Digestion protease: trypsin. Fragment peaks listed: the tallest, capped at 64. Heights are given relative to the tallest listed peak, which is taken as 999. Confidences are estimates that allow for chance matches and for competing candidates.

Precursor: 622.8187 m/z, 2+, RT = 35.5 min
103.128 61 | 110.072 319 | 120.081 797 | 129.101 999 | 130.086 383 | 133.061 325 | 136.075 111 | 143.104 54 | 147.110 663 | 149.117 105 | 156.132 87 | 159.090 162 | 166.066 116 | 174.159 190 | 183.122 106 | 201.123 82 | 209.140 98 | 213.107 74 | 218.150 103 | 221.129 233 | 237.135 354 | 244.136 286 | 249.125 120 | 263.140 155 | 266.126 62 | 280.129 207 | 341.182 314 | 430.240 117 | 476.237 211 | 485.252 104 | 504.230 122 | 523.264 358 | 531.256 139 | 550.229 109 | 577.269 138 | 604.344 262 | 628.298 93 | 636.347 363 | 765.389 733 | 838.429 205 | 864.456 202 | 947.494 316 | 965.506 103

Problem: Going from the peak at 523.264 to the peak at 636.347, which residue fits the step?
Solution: The gap amounts to 113.083; the matching residue is leucine or isoleucine (L/I) at residue mass 113.084.

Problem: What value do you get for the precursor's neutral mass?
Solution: The value is 1243.623 Da, the product of (m/z − 1.00728) and 2.

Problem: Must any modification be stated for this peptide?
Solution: None.

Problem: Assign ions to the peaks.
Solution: immonium H at 110.07, immonium F at 120.08, y1+ at 133.06, internal VT at 201.12, a2+ at 209.14, internal TF-CO at 221.13, b2+ at 237.14, internal TF at 249.13, y2+ at 280.13, b5+ at 523.26, b6+ at 636.35, b7+ at 765.39, b8+ at 864.46, b9-H2O+ at 947.49, b9+ at 965.51

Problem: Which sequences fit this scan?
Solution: HVTNALEVTFN (0.99)